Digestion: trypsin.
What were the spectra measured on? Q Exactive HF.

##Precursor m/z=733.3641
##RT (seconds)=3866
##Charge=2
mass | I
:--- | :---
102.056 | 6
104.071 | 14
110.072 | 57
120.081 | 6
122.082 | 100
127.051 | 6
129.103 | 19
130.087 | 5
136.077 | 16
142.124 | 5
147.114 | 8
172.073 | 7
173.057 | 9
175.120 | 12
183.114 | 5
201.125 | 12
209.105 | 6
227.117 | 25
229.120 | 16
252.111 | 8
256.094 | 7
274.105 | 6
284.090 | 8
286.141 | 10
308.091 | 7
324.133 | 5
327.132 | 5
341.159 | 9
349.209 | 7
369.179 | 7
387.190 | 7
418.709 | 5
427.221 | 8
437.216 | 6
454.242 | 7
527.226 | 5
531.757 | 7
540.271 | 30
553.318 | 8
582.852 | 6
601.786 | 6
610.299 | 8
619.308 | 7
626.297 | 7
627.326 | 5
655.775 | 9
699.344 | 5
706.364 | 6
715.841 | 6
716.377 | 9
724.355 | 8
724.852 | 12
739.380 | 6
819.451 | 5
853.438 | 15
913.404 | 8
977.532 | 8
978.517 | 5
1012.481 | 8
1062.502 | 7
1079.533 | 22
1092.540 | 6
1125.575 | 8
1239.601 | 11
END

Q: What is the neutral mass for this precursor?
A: The value is 1464.714 Da, the product of (m/z − 1.00728) and 2.

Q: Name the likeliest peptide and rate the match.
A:
  LDGTPEHYVINHA, probability 99%

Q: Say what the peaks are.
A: 102.056 (immonium E), 110.072 (immonium H), 136.077 (immonium Y), 173.057 (internal DG), 201.125 (a2), 209.105 (y2-H2O), 227.117 (y2), 229.120 (b2), 252.111 (internal NH), 256.094 (internal DGT-H2O), 274.105 (internal DGT), 286.141 (b3), 324.133 (y3-NH3), 341.159 (y3), 369.179 (b4-H2O), 387.190 (b4), 418.709 (y7-NH3^2), 427.221 (y7^2), 437.216 (y4-NH3), 454.242 (y4), 527.226 (internal PEHY), 531.757 (y9-NH3^2), 540.271 (y9^2), 553.318 (y5), 610.299 (y11-H2O^2), 619.308 (y11^2), 626.297 (internal PEHYV), 699.344 (y6-NH3), 716.377 (y6), 724.355 (precursor-H2O^2), 724.852 (precursor-NH3^2), 739.380 (internal PEHYVI), 853.438 (y7), 913.404 (b8), 1012.481 (b9), 1062.502 (y9-NH3), 1079.533 (y9), 1125.575 (b10), 1239.601 (b11)